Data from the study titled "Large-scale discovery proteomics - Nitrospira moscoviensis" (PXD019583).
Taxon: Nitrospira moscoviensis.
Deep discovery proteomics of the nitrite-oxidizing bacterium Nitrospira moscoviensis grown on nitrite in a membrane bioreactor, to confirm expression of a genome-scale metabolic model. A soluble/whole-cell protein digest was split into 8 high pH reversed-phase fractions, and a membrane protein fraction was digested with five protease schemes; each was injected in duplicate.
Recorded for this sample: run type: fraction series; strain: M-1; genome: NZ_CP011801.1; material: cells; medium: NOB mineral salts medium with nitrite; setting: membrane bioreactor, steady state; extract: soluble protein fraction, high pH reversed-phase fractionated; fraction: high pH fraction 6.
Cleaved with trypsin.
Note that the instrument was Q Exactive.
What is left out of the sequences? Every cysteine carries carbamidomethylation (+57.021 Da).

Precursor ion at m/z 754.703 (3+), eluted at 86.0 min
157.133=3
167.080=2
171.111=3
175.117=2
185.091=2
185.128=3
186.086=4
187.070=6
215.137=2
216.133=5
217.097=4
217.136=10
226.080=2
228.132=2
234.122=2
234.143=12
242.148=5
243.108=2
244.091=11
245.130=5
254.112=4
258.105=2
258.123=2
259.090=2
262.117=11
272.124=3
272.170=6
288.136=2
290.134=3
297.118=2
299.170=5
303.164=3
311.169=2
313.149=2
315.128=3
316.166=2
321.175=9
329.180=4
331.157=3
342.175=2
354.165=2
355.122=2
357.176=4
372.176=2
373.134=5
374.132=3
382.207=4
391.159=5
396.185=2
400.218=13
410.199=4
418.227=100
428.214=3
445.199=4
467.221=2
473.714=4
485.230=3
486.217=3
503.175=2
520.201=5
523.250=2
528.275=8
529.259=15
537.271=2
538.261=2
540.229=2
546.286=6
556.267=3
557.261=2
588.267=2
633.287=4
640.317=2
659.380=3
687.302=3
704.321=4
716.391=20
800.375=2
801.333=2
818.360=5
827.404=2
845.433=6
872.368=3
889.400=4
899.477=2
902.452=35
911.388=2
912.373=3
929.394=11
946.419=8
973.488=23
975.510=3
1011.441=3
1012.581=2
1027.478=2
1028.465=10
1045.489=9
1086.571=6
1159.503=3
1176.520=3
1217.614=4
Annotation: 234.143 [y2]; 321.175 [y3]; 418.227 [y4]; 546.286 [y5]; 716.391 [y7]; 845.433 [y8]; 902.452 [y9]; 973.488 [y10]; 1086.571 [y11]; 1217.614 [y12]; 262.117 [b2]; 391.159 [b3]; 520.201 [b4]; 633.287 [b5]; 704.321 [b6]; 818.360 [b7]; 889.400 [b8]; 946.419 [b9]; 1045.489 [b10]; 1176.520 [b11]; 216.133 [y2-H2O]; 303.164 [y3-H2O]; 400.218 [y4-H2O]; 528.275 [y5-H2O]; 529.259 [y5-NH3]; 374.132 [b3-NH3]; 503.175 [b4-NH3]; 801.333 [b7-NH3]; 872.368 [b8-NH3]; 929.394 [b9-NH3]; 1027.478 [b10-H2O]; 1028.465 [b10-NH3]; 1159.503 [b11-NH3]; 234.122 [a2]; 157.133 [internal LA-CO]; 167.080 [internal PS-H2O]; 171.111 [internal GL]; 185.091 [internal PS]; 185.128 [internal LA]; 186.086 [internal AN]; 187.070 [internal GE]; 217.136 [internal ML-CO]; 226.080 [internal NE-H2O]; 228.132 [internal AGV]; 242.148 [internal LQ]; 243.108 [internal NAG]; 244.091 [internal NE]; 245.130 [internal ML]; 254.112 [internal PSS-H2O]; 258.105 [internal AGE]; 259.090 [internal EE]; 272.124 [internal PSS]; 288.136 [internal GVM]; 299.170 [internal LAN]; 313.149 [internal QPS]; 315.128 [internal AGEG]; 316.166 [internal MLA]; 342.175 [internal NAGV]; 354.165 [internal EEL-H2O]; 355.122 [internal NEE-H2O]; 357.176 [internal GEGL]; 372.176 [internal EEL]; 373.134 [internal NEE]; 428.214 [internal ELAN]; 486.217 [internal NEEL]
Putative IDs:
  FNEELANAGVMLAGEGLQPSSK | secure
Mods: none | Theoretical neutral mass: 2261.0998 Da | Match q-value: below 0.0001 | Source protein: YCII-related domain-containing protein (NITMOv2_0432, A0A0K2G7D6) | Residues: 30-51 | Taxon: Nitrospira moscoviensis | Neutral mass: 2261.087 Da